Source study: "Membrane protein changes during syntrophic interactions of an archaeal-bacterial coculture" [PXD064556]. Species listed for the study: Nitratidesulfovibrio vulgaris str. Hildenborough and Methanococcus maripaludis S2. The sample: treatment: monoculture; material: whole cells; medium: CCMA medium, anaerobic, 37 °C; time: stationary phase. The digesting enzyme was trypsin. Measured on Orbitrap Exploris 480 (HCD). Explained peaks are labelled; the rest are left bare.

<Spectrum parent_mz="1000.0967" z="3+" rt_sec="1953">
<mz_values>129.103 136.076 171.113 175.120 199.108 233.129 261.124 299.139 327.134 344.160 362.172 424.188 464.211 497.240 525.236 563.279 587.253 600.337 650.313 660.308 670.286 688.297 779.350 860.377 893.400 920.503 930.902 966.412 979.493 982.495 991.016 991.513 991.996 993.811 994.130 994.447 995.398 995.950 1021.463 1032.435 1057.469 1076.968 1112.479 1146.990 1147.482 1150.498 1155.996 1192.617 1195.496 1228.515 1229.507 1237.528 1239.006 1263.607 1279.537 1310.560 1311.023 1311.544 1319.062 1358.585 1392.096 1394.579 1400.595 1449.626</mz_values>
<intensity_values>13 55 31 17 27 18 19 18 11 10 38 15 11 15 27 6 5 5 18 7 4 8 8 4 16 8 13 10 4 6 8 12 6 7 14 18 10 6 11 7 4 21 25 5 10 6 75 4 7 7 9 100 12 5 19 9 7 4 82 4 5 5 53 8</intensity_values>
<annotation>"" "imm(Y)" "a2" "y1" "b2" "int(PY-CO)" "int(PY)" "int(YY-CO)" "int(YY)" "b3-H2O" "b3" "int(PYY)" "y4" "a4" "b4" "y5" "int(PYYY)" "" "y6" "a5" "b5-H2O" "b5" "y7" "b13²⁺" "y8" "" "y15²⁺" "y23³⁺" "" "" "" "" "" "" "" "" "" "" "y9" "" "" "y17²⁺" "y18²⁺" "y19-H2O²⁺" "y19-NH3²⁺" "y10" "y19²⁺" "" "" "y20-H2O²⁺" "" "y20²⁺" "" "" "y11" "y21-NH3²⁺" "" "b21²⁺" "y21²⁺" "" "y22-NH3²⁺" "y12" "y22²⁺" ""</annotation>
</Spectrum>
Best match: TPYYYSAYERYFDEEQNESVSSDR
P(correct): 99%
Modified residues: none
Chemical formula: C132H180N32O49
Precursor mass error: +3.5 ppm
Matched intensity: 82%
Backbone bonds with an ion: 19 of 23
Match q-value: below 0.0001
Protein: Carbamoyl phosphate synthase large chain (carB, Q6LYH8)
Position in protein: 540-563
Measured neutral mass: 2997.268 Da